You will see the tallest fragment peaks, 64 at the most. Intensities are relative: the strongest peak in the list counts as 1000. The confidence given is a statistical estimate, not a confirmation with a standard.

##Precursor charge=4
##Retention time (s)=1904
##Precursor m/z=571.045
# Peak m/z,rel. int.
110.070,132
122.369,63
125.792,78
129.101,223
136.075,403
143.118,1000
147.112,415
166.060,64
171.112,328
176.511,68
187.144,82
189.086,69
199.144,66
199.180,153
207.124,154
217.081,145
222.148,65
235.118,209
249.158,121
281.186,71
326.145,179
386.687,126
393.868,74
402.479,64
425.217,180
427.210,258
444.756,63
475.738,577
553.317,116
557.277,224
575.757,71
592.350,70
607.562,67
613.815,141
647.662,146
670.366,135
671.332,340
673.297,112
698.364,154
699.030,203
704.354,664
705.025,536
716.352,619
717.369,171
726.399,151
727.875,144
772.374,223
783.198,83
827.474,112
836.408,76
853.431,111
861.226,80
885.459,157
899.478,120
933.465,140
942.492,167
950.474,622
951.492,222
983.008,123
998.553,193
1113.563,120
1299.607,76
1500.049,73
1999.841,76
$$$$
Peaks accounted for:
- a2, 143.118
- y19³⁺, 704.354
- y9, 950.474
- y7, 716.352
- y9²⁺, 475.738
- y1, 147.112
- Imm-Y, 136.075
- y18³⁺, 671.332
- b2, 171.112
- y8²⁺, 427.210
- y10²⁺, 557.277
- y1-H2O, 129.101
- PH internal, 235.118
- PH-CO internal, 207.124
- b7, 726.399
- y17³⁺, 647.662
- TD internal, 217.081
- y13²⁺, 727.875
- y11²⁺, 613.815
- y12²⁺, 670.366
- Imm-H, 110.070
- y8, 853.431
- TD-CO internal, 189.086
Putative peptide: GLVARDNTDLIYPHPNASAEK - very high
Molecular formula: C99H157N29O33
Monoisotopic mass: 2280.1499 Da
Matched intensity: 59%
Measured neutral mass: 2280.151 Da
Stretches of unproven order: G1-L2, R5-N7, P15-E20

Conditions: Source organism: Homo sapiens. The peptides result from digestion with trypsin. Fragmentation used: HCD.